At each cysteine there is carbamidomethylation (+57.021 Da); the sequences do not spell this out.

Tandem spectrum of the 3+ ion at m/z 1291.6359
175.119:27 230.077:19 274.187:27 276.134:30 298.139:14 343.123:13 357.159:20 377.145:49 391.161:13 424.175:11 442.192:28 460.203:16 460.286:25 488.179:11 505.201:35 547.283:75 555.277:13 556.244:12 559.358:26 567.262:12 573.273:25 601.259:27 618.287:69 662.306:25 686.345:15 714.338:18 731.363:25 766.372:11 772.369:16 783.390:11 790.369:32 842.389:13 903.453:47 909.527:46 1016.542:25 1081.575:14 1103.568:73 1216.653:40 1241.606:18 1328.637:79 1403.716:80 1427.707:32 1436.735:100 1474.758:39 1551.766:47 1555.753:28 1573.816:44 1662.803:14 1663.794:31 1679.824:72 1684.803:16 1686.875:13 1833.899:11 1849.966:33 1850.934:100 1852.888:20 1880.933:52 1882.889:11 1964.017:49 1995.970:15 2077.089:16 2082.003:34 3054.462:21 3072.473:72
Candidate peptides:
* VSGSEVLEPMQLNFFLSNPVEQVSCGDNHVVALTR 90%
Molecular formula: C168H266N46O55S2
Mass error: -0.4 ppm
Share of listed intensity explained: 23%
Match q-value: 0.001
Observed mass: 3871.886 Da
Residues the ladder does not order: V1-E5, V6-L16, S17-N18, P19-V20, G26-D27, N28-V30, A32-T34
Assigned peaks: {"175.119": "y1", "357.159": "PMQ internal", "442.192": "b5-H2O", "460.203": "b5", "460.286": "y4", "559.358": "y5", "783.390": "b8-H2O", "909.527": "y8", "1081.575": "y10", "1241.606": "y11", "1328.637": "y12", "1427.707": "y13", "1555.753": "y14", "1684.803": "y15", "1880.933": "y17", "2082.003": "y19"}

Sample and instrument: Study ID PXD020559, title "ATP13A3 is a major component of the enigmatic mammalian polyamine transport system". The specimen is from Cricetulus griseus. Proteolytic enzyme: trypsin. Which instrument? Q Exactive HF. The software merged each recognised isotope cluster into one peak at charge 1.